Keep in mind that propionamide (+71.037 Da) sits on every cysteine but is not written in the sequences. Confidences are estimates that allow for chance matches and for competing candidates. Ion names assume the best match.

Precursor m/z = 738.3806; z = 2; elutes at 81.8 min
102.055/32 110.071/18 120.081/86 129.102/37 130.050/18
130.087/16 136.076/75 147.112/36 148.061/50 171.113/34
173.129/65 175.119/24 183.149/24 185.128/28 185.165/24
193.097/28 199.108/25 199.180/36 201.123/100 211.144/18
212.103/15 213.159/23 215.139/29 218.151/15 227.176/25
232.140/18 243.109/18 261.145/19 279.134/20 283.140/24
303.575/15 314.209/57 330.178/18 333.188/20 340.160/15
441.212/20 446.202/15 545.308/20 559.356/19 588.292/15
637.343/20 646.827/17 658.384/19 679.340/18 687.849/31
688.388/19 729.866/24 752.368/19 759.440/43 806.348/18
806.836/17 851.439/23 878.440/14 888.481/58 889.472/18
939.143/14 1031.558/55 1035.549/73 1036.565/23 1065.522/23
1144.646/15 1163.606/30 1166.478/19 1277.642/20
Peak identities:
- 175.119: y1 +R
- 232.140: y2 +G
- 333.188: y3 +T
- 559.356: y5 +LL
- 759.440: y7 +AE
- 888.481: y8 +E
- 1035.549: y9 +F
- 1163.606: y10 +Q
- 1277.642: y11 +N
- 687.849: y12++ +P
- 199.108: b2 +TP
- 441.212: b4 +NQ
- 679.340: y12-NH3++
- 171.113: a2
- 729.866: prec-NH3++
- 340.160: int(PNQ)
- 102.055: imm(E)
- 120.081: imm(F)
Shortlist:
  TPNQFEAELLTGR, 99%
Mods: none; Calculated mass: 1474.7416 Da; Mass error: +3.4 ppm; Share of listed intensity explained: 32%; Source protein: Pyridoxal kinase (PDXK, Q0II59); Position in protein: 148-160; Species: Bos taurus; Observed mass: 1474.747 Da; Order not shown by the fragments: A7-E8

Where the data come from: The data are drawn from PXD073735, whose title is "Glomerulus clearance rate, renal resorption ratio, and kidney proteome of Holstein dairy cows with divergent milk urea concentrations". Source organism: Bos taurus. Experimental condition: strain: German Holstein; material: kidney cortex and medulla; medium: total mixed ration, 15% crude protein. enzyme=trypsin. Instrument used: Q Exactive HF.